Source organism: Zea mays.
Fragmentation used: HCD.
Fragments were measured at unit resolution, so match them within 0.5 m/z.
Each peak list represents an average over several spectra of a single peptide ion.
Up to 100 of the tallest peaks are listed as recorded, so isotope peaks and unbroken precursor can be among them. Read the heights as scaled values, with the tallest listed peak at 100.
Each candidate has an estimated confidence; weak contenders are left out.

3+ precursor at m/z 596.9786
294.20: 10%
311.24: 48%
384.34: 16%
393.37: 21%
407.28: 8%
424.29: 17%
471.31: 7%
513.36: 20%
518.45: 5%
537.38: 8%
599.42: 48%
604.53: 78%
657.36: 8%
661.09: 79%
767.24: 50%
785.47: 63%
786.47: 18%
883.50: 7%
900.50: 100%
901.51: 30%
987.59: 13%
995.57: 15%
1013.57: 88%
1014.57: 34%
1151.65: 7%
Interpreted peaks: 900.50 [y7], 1013.57 [y8], 661.09 [y11²⁺], 604.53 [y10²⁺], 785.47 [y6], 767.24 [y13²⁺], 599.42 [y5], 1014.57 [y8 M+1], 901.51 [y7 M+1], 393.37 [y6²⁺], 786.47 [y6 M+1], 384.34 [y9³⁺ or y6-H2O²⁺], 995.57 [y8-H2O], 987.59 [b9-NH3], 883.50 [y7-NH3]
Best hit: QQVLLGHLDWSPMHK 0.99
Modified residues: none | Chemical formula: C81H125N23O21S | Calculated mass: 1787.9141 Da | Stretches of unproven order: V3-L4, G6-H7, S11-K15